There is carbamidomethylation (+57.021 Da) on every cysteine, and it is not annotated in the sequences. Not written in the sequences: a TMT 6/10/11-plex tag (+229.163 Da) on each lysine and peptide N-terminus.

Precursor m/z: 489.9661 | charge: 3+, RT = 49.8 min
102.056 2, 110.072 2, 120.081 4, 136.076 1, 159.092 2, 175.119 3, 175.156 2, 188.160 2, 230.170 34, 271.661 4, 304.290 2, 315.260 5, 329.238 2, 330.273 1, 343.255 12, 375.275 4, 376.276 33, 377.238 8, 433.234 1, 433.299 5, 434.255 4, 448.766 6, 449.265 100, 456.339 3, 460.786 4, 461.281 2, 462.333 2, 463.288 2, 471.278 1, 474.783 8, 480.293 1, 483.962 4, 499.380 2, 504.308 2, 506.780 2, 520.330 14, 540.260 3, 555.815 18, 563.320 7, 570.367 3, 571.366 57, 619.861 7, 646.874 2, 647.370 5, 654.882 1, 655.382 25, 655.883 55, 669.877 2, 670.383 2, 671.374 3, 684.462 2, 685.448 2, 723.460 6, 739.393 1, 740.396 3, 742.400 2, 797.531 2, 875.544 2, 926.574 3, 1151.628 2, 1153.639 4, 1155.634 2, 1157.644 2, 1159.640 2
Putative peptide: ILDLIESGK with a sodium ion in place of a proton (+21.982 Da); the site is not settled, 0.90
Annotated peaks:
- 230.170: whole tag
- 315.260: a(1)
- 343.255: b(1)
- 376.276: y(1)
- 433.299: y(2)
- 449.265: y(6)^2
- 456.339: b(2)
- 483.962: parent-H2O^3
- 506.780: y(7)^2
- 520.330: y(3)
- 563.320: y(8)^2
- 571.366: b(3)
- 797.531: b(5)

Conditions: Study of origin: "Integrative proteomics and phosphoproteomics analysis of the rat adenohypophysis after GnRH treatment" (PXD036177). The sample derives from Rattus norvegicus. Experimental condition: material: adenohypophysis; multiplexed conditions: negative control and GnRH (gonadorelin) treated. The digesting enzyme was trypsin. Data were collected with HCD fragmentation on Q Exactive HF.